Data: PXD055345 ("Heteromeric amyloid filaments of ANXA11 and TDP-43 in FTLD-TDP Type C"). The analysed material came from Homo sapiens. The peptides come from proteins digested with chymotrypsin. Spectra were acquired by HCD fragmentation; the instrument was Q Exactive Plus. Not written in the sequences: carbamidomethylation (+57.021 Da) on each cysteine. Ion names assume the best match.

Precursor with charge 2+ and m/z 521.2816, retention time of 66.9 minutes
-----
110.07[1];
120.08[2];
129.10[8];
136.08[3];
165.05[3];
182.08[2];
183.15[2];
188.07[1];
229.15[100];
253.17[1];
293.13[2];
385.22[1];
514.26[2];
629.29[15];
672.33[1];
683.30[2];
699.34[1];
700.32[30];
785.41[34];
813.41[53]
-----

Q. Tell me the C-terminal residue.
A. Residue: leucine or isoleucine (L/I).

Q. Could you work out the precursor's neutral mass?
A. Computed: 1040.549 Da. Method: (m/z − 1.00728) × 2.

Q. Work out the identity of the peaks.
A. 229.15 -> y2, 253.17 -> b2-NH3, 385.22 -> b3, 514.26 -> b4, 629.29 -> b5, 672.33 -> a6, 683.30 -> b6-NH3, 700.32 -> b6, 785.41 -> a7, 813.41 -> b7

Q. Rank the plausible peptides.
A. IRDEDALPL (confident)

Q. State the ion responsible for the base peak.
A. It is y2 at m/z 229.15: the last 2 residues (PL), charge 1+.

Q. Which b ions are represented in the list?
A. b3, b4, b5, b6 and b7.

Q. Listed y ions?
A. y2.

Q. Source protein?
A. Receptor expression-enhancing protein 2 (REEP2, Q9BRK0), residues 157 to 165.